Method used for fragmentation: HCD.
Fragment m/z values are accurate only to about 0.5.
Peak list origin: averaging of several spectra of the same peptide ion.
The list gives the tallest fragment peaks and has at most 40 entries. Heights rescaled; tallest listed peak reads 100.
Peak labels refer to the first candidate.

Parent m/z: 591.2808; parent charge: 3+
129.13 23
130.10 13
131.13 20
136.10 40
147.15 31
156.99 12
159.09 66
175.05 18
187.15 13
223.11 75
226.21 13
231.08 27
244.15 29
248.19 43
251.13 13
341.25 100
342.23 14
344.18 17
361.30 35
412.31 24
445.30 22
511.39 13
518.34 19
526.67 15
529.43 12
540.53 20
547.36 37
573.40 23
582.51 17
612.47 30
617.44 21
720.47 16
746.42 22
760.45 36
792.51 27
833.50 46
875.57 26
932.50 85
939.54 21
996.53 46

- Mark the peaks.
  147.15 [y1], 244.15 [y2], 341.25 [y3], 412.31 [y4], 511.39 [y5], 792.51 [y8], 939.54 [y9], 526.67 [y10++], 612.47 [y12++], 720.47 [y14++], 159.09 [b2], 833.50 [b9], 129.13 [y1-H2O], 226.21 [y2-H2O], 131.13 [a2]

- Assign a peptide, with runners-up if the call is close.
  TGSSSEGNLM(+15.99)SGHVAPPK, probability 0.99

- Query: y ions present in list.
  y1, y2, y3, y4, y5, y8, y9, y10, y12 and y14.

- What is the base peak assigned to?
  Peak at m/z 341.25, assigned y3: the last 3 residues (PPK), charge 1+.

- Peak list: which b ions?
  b2 and b9.